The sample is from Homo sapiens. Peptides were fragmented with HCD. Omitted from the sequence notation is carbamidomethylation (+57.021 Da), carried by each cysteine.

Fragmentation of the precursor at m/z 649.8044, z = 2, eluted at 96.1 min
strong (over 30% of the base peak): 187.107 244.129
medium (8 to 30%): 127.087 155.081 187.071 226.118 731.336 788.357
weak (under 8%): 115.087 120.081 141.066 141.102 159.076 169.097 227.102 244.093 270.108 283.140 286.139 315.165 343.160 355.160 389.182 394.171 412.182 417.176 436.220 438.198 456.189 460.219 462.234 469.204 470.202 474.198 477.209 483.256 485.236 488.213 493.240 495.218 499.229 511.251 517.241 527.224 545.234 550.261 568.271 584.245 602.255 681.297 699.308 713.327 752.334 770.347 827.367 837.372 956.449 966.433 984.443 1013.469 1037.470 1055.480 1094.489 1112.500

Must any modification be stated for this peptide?
Yes, this peptide carries deamidation on N9.

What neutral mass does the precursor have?
The neutral mass is 1297.594 Da, from (m/z − 1.00728) × 2.

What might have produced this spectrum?
GEVGPAGPN(+0.98)GFAGPA 99%

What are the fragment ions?
imm F = 120.081; internal GP-CO = 127.087; internal GP = 155.081; a2 = 159.076; y2-H2O = 169.097; b2 = 187.071; y2 = 187.107; y3-H2O = 226.118; y3 = 244.129; internal GPN(+0.98) = 270.108; internal GPAG = 283.140; b3 = 286.139; y4 = 315.165; b4 = 343.160; internal PN(+0.98)GF = 417.176; internal PAGPN(+0.98) = 438.198; y5 = 462.234; a6 = 483.256; internal PN(+0.98)GFA = 488.213; b6-H2O = 493.240; internal PAGPN(+0.98)G = 495.218; b6 = 511.251; internal PN(+0.98)GFAG = 545.234; b7-H2O = 550.261; b7 = 568.271; y8 = 731.336; y9 = 788.357; b10 = 837.372; y11 = 956.449; b11-H2O = 966.433; b11 = 984.443; y12 = 1013.469; b12-H2O = 1037.470; b12 = 1055.480; b13-H2O = 1094.489; b13 = 1112.500

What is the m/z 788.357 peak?
The identity of the m/z 788.357 peak is y9: the last 9 residues (GPNGFAGPA), charge 1+.

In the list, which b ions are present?
b2, b3, b4, b6, b7, b10, b11, b12 and b13.

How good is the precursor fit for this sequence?
The theoretical value, m/z 649.8042, yields a relative error of +0.3 ppm.

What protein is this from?
Collagen alpha-2(I) chain (COL1A2, P08123), residues 715 to 729.